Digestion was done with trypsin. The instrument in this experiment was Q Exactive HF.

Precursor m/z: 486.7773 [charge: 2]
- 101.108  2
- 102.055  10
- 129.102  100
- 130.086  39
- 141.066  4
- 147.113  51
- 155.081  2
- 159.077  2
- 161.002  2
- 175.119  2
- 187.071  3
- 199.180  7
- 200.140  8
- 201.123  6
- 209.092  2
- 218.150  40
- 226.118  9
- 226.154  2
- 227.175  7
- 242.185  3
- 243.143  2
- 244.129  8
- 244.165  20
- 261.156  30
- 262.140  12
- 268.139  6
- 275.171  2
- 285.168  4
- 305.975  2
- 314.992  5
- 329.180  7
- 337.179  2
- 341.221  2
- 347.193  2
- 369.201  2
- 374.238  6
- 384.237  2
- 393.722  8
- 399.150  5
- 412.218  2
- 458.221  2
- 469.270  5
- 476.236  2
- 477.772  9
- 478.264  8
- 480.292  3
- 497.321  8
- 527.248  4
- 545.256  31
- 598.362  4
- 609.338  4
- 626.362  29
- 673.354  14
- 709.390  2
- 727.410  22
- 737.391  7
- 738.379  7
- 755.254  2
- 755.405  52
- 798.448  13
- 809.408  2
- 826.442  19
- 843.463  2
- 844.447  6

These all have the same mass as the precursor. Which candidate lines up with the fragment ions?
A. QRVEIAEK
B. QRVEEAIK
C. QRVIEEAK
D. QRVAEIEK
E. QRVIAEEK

It's C: QRVIEEAK. b and y ions matched in the spectrum: 6 for A, 4 for B, 10 for C, 4 for D and 6 for E.

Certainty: 0.99
What each peak is:
  101.11 imm K
  102.06 imm E
  129.10 y1-18
  130.09 y1-17
  147.11 y1
  200.14 y2-18
  201.12 y2-17
  218.15 y2
  268.14 b2-17
  285.17 b2
  329.18 y3-18
  347.19 y3
  369.20 b6-18(2+)
  384.24 b3
  458.22 y4-18
  476.24 y4
  477.77 precursor-18(2+)
  478.26 precursor-17(2+)
  480.29 b4-17
  497.32 b4
  609.34 b5-17
  626.36 b5
  727.41 a6
  737.39 b6-18
  738.38 b6-17
  755.41 b6
  798.45 a7
  826.44 b7